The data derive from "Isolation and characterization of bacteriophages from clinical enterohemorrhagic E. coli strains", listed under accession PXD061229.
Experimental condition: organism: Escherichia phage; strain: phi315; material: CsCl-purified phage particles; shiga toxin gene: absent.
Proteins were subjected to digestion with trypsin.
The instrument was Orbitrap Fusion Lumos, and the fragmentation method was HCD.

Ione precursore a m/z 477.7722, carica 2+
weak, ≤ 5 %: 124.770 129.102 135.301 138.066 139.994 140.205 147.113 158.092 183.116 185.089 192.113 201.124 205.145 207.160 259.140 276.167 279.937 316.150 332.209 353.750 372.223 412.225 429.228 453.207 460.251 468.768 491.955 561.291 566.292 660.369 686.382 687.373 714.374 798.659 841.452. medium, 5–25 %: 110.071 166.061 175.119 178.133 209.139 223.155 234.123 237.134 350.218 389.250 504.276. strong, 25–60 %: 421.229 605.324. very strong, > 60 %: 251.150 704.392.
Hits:
- LHVTDITR | 0.99
Formula: C41H71N13O13
Precursor mass error: +0.4 ppm
Matched intensity: 84%
Measured neutral mass: 953.530 Da
Residues the ladder does not order: none
Explained peaks:
| m/z | ion |
|---|---|
| 175.119 | y1+ |
| 276.167 | y2+ |
| 389.250 | y3+ |
| 504.276 | y4+ |
| 605.324 | y5+ |
| 704.392 | y6+ |
| 841.452 | y7+ |
| 421.229 | y7++ |
| 251.150 | b2+ |
| 350.218 | b3+ |
| 566.292 | b5+ |
| 158.092 | y1-NH3+ |
| 259.140 | y2-NH3+ |
| 372.223 | y3-NH3+ |
| 686.382 | y6-H2O+ |
| 687.373 | y6-NH3+ |
| 412.225 | y7-H2O++ |
| 332.209 | b3-H2O+ |
| 223.155 | a2+ |
| 468.768 | precursor-H2O++ |
| 201.124 | int(VT) |
| 209.139 | int(HV-CO) |
| 237.134 | int(HV) |
| 316.150 | int(VTD) |
| 453.207 | int(HVTD) |
| 110.071 | imm H |